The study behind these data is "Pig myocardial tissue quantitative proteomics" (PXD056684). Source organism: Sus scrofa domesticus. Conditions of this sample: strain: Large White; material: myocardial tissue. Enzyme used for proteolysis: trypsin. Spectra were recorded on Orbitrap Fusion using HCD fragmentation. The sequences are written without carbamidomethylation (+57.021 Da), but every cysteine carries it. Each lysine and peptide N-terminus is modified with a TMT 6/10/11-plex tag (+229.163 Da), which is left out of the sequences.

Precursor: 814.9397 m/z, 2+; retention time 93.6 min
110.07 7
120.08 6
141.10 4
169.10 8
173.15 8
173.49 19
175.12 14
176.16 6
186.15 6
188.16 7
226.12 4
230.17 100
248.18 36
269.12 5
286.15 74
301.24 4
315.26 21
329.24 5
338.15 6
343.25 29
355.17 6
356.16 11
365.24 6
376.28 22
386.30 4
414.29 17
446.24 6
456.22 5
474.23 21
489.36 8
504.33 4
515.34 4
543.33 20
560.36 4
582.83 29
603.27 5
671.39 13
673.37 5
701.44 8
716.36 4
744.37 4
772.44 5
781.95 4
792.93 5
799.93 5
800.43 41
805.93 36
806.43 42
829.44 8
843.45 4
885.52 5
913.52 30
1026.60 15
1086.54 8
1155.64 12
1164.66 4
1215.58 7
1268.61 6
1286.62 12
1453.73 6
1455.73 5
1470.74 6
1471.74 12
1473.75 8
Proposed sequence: LAEQELIETSE[Dehydrated]R
P(correct): 85%
Runners-up: none of these, probability 15%
Modifications: dehydration on E11; Molecular formula: C67[13C]4H118N17[15N]O25; Error: +1.7 ppm; Intensity explained: 67%; Observed mass: 1627.865 Da; Order not shown by the fragments: T9-S10
Annotated peaks: 175.12 y1 | 286.15 y2 | 474.23 y4 | 603.27 y5 | 716.36 y6 | 829.44 y7 | 1086.54 y9 | 1215.58 y10 | 1286.62 y11 | 343.25 b1 | 414.29 b2 | 543.33 b3 | 671.39 b4 | 800.43 b5 | 913.52 b6 | 1026.60 b7 | 1155.64 b8 | 269.12 y2-NH3 | 355.17 y3-H2O | 356.16 y3-NH3 | 456.22 y4-H2O | 1268.61 y11-H2O | 315.26 a1 | 386.30 a2 | 515.34 a3 | 772.44 a5 | 885.52 a6 | 805.93 p-H2O++ | 230.17 cleaved tag | 806.43 p-H2O++ M+1